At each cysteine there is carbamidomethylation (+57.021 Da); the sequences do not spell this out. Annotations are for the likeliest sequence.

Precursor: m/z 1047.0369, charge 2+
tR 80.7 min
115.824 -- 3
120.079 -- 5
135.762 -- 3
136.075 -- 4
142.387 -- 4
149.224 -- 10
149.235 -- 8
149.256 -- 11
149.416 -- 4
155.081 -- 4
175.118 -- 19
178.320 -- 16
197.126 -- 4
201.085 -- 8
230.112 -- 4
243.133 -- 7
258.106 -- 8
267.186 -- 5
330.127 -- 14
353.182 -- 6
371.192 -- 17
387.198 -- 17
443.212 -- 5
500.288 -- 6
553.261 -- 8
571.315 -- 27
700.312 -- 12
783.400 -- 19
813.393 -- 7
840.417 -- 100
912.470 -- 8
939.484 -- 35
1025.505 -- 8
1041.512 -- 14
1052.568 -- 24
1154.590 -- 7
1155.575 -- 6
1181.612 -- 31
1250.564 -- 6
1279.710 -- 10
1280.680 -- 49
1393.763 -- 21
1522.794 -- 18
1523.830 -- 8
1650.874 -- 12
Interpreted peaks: {"y1 +R": 175.118, "y3 +PD": 387.198, "y4 +L": 500.288, "y5 +A": 571.315, "y7 +PD": 783.400, "y8 +G": 840.417, "y9 +V": 939.484, "y10 +L": 1052.568, "y11 +Q[Deamidated]": 1181.612, "y12 +V": 1280.680, "y13 +I": 1393.763, "y14 +E": 1522.794, "y15 +Q": 1650.874, "b2 +EA": 201.085, "b3 +E": 330.127, "b4 +L": 443.212, "b6 +QE": 700.312, "b7 +I": 813.393, "b8 +V": 912.470, "b9 +Q[Deamidated]": 1041.512, "b10 +L": 1154.590, "b5-H2O": 553.261, "internal GP": 155.081, "internal QE-CO": 230.112, "internal EL": 243.133, "internal QE": 258.106, "internal ELQ-H2O": 353.182, "internal ELQ": 371.192}
Top candidate: EAELQEIVQ[Deamidated]LVGPDALPDR [almost certain, 99%]
PTMs: deamidation on Q9
Formula: C91H149N23O33
Calculated mass: 2092.0688 Da
Share of listed intensity explained: 82%
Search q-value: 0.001
Protein: A-type ATP synthase subunit A (atpA, Q6LYE7)
Position in protein: 467-485
Taxon: Methanococcus maripaludis
Precursor neutral mass: 2092.059 Da
Residues whose order the peaks leave open: E1-A2, P13-D14, P17-D18

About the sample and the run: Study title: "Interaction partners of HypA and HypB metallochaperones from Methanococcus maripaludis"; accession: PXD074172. Organism of origin: Methanococcus maripaludis. The sample: material: Strep-Tactin affinity-purified protein complexes. Proteins were digested with trypsin. Instrument of acquisition: Orbitrap Fusion Lumos.